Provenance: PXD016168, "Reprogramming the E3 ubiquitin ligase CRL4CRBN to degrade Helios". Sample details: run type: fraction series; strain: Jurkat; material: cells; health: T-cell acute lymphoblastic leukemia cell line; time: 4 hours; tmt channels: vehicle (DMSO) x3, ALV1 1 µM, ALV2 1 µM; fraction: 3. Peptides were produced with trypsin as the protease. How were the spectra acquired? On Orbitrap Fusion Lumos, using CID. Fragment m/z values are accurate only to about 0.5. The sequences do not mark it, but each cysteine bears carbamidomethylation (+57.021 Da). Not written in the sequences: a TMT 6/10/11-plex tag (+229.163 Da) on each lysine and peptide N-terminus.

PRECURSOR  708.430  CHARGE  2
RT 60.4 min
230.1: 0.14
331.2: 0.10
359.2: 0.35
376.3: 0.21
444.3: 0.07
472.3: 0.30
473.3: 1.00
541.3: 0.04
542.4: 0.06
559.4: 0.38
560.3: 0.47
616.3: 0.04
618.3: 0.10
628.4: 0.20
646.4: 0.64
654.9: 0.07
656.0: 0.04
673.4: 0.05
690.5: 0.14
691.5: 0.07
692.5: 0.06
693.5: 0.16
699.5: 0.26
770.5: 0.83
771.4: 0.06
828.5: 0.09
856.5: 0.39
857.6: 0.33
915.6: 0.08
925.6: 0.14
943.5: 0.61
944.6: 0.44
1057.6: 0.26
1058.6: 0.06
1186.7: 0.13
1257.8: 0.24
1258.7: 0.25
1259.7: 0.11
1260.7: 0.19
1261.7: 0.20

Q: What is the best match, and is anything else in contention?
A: ELSSPISPK
Posterior probability: 99%

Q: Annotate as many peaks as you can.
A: 331.2 [a1]; 359.2 [b1]; 376.3 [y1]; 444.3 [a2]; 472.3 [b2]; 473.3 [y2]; 541.3 [b3-H2O]; 559.4 [b3]; 560.3 [y3]; 618.3 [a4]; 628.4 [b4-H2O]; 646.4 [b4]; 673.4 [y4]; 699.5 [parent-H2O²⁺]; 770.5 [y5]; 771.4 [y5 13C]; 828.5 [a6]; 856.5 [b6]; 857.6 [y6]; 915.6 [a7]; 925.6 [b7-H2O]; 943.5 [b7]; 944.6 [y7]; 1057.6 [y8]; 1058.6 [y8 13C]

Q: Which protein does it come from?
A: Microtubule-associated protein 1A (MAP1A, P78559), residues 2016 to 2024.

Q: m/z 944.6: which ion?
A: What appears at m/z 944.6 is y7, namely the last 7 residues (SSPISPK), charge 1+.

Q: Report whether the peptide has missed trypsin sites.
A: It has none.

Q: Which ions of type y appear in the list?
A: y1, y2, y3, y4, y5, y6, y7 and y8.